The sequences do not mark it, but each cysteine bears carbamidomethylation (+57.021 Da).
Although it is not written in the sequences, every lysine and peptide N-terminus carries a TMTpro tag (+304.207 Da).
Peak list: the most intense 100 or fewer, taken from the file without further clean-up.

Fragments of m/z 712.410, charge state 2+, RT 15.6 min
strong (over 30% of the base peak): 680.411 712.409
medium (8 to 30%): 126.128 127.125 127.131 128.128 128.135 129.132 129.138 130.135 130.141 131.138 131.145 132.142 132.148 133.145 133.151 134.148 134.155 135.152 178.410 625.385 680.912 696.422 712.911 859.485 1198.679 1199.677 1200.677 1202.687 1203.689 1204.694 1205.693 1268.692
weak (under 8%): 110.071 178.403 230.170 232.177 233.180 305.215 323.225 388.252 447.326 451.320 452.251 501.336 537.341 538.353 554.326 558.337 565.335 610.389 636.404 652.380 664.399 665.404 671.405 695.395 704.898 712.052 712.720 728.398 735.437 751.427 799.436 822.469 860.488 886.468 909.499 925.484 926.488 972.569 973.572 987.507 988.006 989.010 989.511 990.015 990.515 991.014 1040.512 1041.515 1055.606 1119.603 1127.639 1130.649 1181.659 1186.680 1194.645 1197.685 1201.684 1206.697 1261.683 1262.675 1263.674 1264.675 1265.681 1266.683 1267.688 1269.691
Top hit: M(ox)IYASSK
Estimated probability: 0.99
Other contenders: -
Modified residues: oxidation on M1 | Explained intensity: 68% | Bonds covered: 6 of 6 | Measured neutral mass: 1422.805 Da | Residues the ladder does not order: none
Peak labels:
126.128	tag reporter
127.125	tag reporter
127.131	tag reporter
128.128	tag reporter
128.135	tag reporter
129.132	tag reporter
129.138	tag reporter
130.135	tag reporter
130.141	tag reporter
131.138	tag reporter
131.145	tag reporter
132.142	tag reporter
132.148	tag reporter
133.145	tag reporter
133.151	tag reporter
134.148	tag reporter
134.155	tag reporter
135.152	tag reporter
305.215	intact tag
451.320	y1
452.251	b1
501.336	b2-CH4SO
537.341	a2
538.353	y2
565.335	b2
625.385	y3
664.399	b3-CH4SO
665.404	b3-CH4SO M+1
680.411	precursor-CH4SO++
680.912	precursor-CH4SO++ M+1
696.422	y4
712.409	precursor++
712.911	precursor++ M+1
728.398	b3
735.437	b4-CH4SO
799.436	b4
822.469	b5-CH4SO
859.485	y5
860.488	y5 M+1
886.468	b5
909.499	b6-CH4SO
972.569	y6
973.572	y6 M+1

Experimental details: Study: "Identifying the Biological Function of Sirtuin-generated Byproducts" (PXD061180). This sample is of Homo sapiens origin. Recorded for this sample: strain: HCT116; material: cell lysate; extract: soluble fraction after 48-58 °C heat gradient; multiplexed treatments: water control, O-acetyl-ADP-ribose, ADP-ribose, nicotinamide, NAD, AMP (1 mM each). The digest was prepared with trypsin. Instrument and fragmentation method: Orbitrap Fusion Lumos, HCD.